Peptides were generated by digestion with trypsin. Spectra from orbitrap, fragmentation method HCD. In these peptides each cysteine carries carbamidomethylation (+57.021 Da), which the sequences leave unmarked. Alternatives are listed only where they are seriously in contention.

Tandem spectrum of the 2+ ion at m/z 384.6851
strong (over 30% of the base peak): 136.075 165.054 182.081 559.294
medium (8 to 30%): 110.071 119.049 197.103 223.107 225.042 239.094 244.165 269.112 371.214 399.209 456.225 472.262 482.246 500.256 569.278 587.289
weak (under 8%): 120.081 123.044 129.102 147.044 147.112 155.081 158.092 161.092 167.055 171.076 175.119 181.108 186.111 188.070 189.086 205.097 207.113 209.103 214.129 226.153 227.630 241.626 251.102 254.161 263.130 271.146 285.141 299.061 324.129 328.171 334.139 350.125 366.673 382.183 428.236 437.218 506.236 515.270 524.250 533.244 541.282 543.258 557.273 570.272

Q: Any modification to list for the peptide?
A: No reportable modification.

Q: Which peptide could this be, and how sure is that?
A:
- GRGGATSY (prob. 0.99)

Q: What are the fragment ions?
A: 136.075 immonium Y; 161.092 internal-TS-CO; 171.076 internal-TS-H2O; 182.081 y1; 189.086 internal-TS; 197.103 b2-NH3; 214.129 b2; 241.626 b6-H2O++; 251.102 y2-H2O; 269.112 y2; 285.141 b7-H2O++; 328.171 b4; 371.214 a5; 382.183 b5-NH3; 399.209 b5; 472.262 a6; 482.246 b6-H2O; 500.256 b6; 559.294 a7; 569.278 b7-H2O; 587.289 b7

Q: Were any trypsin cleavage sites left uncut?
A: Missed cleavage count: 1; located after R2.

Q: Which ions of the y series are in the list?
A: y1 and y2.

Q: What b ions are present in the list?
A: b2, b4, b5, b6 and b7.

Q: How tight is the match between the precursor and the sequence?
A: The error is -0.7 ppm relative to the theoretical m/z of 384.6854.